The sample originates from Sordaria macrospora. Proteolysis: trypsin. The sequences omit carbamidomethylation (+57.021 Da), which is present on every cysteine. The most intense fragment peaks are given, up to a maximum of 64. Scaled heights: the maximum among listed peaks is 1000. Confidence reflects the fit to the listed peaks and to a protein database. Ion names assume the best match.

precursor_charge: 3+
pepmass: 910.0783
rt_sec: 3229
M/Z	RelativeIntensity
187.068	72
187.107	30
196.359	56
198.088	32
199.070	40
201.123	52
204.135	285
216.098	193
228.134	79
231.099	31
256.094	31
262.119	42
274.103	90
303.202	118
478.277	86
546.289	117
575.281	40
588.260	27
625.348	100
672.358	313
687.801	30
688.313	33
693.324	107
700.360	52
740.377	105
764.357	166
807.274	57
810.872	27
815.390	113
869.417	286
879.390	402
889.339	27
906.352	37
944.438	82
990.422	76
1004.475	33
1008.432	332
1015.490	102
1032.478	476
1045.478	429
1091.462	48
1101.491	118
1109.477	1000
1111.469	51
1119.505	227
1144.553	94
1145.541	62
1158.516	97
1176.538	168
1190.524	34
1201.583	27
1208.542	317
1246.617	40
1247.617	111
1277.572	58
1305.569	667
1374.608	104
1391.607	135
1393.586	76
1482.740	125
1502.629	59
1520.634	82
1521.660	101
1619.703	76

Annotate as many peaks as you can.
y10 = 1109.477, b11 = 1305.569, b8 = 1032.478, y10-CH4SO = 1045.478, y8 = 879.390, y9 = 1008.432, y11 = 1208.542, b7 = 869.417, y2 = 204.135, b9 = 1119.505, internal SQ = 216.098, b10 = 1176.538, y7 = 764.357, y3 = 303.202, b9-H2O = 1101.491, y5 = 546.289, y8-CH4SO = 815.390, y6 = 693.324, b6 = 740.377, b12-H2O = 1374.608, b5 = 625.348, b10-H2O = 1158.516, y11-CH4SO = 1144.553, internal SGE = 274.103, b4 = 478.277, y9-CH4SO = 944.438, b2 = 228.134, y9-H2O = 990.422, a11 = 1277.572, y7-CH4SO = 700.360, internal VT = 201.123, y10-H2O = 1091.462, y11-H2O = 1190.524, internal SQ-H2O = 198.088, internal TE = 231.099, internal SGE-H2O = 256.094, y2-NH3 = 187.107, b12-H2O++ = 687.801

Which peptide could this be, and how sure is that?
LNIHFDEYSGESQVTEDAM(+15.99)NEVGK
Estimated probability: 90%

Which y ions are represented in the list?
y2, y3, y5, y6, y7, y8, y9, y10 and y11.

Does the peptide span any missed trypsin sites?
Zero.

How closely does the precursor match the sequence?
Taking 910.0729 as the calculated m/z, the error equals +5.9 ppm.

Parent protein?
arginine--tRNA ligase (SMACR_08028, A0A8S8ZRE2), residues 399 to 422.